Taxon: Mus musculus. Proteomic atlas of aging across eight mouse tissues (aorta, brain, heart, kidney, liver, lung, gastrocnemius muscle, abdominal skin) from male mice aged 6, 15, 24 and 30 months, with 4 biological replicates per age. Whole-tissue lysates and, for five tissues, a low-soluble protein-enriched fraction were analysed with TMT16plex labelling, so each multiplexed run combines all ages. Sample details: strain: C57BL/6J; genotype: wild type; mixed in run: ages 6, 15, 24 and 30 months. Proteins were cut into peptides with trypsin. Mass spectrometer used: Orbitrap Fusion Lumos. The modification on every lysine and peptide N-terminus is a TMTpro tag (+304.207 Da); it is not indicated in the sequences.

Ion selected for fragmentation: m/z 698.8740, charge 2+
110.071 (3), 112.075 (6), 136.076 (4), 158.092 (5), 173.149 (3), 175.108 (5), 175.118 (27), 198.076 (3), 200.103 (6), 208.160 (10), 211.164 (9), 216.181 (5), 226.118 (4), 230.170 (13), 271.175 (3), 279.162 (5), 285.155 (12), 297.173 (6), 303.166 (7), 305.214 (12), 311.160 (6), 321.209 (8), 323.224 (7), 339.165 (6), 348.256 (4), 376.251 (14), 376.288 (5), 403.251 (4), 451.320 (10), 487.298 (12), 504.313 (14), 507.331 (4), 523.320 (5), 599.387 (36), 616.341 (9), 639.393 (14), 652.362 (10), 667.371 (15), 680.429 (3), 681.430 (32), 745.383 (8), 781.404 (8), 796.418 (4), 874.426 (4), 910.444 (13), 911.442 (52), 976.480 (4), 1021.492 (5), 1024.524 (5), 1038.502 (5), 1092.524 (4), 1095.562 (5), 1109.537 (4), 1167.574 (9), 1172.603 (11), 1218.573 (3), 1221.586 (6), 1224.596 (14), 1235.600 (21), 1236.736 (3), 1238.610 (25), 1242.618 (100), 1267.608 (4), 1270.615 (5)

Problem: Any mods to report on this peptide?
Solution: Negative.

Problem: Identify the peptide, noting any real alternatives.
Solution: AFEEEQALR
Match confidence: very high

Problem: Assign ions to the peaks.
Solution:
m/z 175.118: y1
m/z 376.251: b1
m/z 910.444: b5
m/z 487.298: y4
m/z 305.214: whole tag
m/z 652.362: b3
m/z 616.341: y5
m/z 745.383: y6
m/z 781.404: b4
m/z 1021.492: y8
m/z 523.320: b2
m/z 1038.502: b6
m/z 158.092: y1-NH3
m/z 1109.537: b7
m/z 1092.524: b7-NH3
m/z 874.426: y7
m/z 348.256: a1
m/z 271.175: y2-NH3

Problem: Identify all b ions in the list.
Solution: b1, b2, b3, b4, b5, b6 and b7.